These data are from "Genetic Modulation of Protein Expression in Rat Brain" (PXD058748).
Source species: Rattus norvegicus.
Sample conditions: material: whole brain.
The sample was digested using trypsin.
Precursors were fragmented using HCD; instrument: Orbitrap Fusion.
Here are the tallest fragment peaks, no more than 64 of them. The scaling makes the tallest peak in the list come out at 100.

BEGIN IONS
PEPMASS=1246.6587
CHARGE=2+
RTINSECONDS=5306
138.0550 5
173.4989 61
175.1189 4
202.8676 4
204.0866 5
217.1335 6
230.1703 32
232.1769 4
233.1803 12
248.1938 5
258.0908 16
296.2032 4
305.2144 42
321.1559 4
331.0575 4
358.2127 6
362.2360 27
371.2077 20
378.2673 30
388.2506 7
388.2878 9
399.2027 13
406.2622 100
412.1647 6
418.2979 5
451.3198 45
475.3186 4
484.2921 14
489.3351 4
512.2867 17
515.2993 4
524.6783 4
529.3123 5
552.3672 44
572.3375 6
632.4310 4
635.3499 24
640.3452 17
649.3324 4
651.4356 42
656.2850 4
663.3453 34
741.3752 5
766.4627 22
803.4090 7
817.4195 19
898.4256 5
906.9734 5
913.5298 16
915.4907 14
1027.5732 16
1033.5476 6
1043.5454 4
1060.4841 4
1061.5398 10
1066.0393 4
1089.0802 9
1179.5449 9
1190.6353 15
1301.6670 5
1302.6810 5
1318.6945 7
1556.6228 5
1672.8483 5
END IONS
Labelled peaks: 451.32 y1 +K[TMTpro], 552.37 y2 +T, 651.44 y3 +V, 766.46 y4 +D, 913.53 y5 +F, 1027.57 y6 +N, 1190.64 y7 +Y, 1318.69 y8 +Q, 915.49 y13^2, 406.26 b1 +[TMTpro]-T, 663.35 b3 +PC[Carbamidomethyl], 817.42 b5 +PG, 1061.54 b7 +PF, 1302.68 b9 +LQ, 1301.67 y8-NH3, 906.97 y13-NH3^2, 378.27 a1, 475.32 a2, 635.35 a3, 1033.55 a7, 258.09 internal PC[Carbamidomethyl], 358.21 internal PFL, 399.20 internal PGPF, 412.16 internal PC[Carbamidomethyl]PG, 512.29 internal PGPFL, 640.35 internal PGPFLQ, 649.33 internal PFLQY, 656.29 internal PC[Carbamidomethyl]PGPF, 305.21 cleaved tag
ID: [TMTpro]-TPC[Carbamidomethyl]PGPFLQYNFDVTK[TMTpro], 99%
Explained intensity: 65%; Backbone bonds with an ion: 12 of 15; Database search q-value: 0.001; Neutral mass: 2491.303 Da